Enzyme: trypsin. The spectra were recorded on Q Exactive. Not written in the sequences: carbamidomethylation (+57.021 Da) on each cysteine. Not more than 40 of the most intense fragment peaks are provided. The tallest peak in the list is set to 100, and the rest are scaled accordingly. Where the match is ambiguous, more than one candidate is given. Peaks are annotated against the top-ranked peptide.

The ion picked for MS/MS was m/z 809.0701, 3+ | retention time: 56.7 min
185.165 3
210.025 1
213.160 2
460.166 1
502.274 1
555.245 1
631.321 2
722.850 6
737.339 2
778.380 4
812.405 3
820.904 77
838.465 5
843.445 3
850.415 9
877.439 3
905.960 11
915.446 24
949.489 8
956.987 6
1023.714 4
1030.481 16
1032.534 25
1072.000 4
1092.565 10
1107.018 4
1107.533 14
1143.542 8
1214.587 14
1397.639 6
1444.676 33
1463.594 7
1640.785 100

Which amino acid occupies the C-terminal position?
Arginine, i.e. R.

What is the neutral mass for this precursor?
2424.188 Da, i.e. (m/z − 1.00728) × 3.

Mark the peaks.
y5 at 502.274, y6 at 631.321, y7 at 778.380, y8 at 915.446, y9 at 1030.481, y10 at 1143.542, y11 at 1214.587, y13 at 1444.676, y13^2 at 722.850, y15 at 1640.785, y15^2 at 820.904, y16^2 at 877.439, y17^2 at 905.960, y21^2 at 1107.018, b2 at 213.160, y15-NH3^2 at 812.405, a2 at 185.165

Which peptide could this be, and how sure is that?
VLADDTGLPVTEALDHFEAQGAR
ID confidence: high
Alternative assignments: none in contention

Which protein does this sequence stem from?
Fumarate hydratase class II (fumC, A0AAI8ZJI1), residues 255 to 277.